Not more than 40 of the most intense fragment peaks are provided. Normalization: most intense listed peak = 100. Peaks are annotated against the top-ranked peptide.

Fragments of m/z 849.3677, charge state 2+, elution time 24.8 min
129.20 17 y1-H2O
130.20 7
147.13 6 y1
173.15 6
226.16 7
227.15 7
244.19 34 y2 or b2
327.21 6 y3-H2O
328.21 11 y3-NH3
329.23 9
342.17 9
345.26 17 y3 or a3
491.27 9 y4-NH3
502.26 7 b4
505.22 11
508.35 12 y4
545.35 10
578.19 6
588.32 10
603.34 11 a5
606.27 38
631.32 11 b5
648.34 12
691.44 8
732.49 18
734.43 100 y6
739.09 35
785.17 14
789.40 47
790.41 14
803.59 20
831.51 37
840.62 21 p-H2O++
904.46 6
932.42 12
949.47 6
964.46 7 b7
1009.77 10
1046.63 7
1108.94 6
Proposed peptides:
  SREEEW(+31.99)DPEYTPK [strong]
Mods: dioxidation on W6
Theoretical neutral mass: 1696.7217 Da
Mass error: -0.5 ppm
Intensity explained: 42%
Backbone bonds with an ion: 5 of 12
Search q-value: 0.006
Protein match: Thyroid hormone receptor-associated protein 3 (Thrap3, Q569Z6)
Observed mass: 1696.721 Da

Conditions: Origin (species): Mus musculus. Sample conditions: strain: TX1072 female embryonic stem cell line or derived clone; material: embryonic stem cell nuclear extract; extract: anti-FLAG immunoprecipitation, on-bead digest. Digested with trypsin. Instrument and fragmentation method: Orbitrap Fusion, HCD. Fragment tolerance: 0.5 m/z.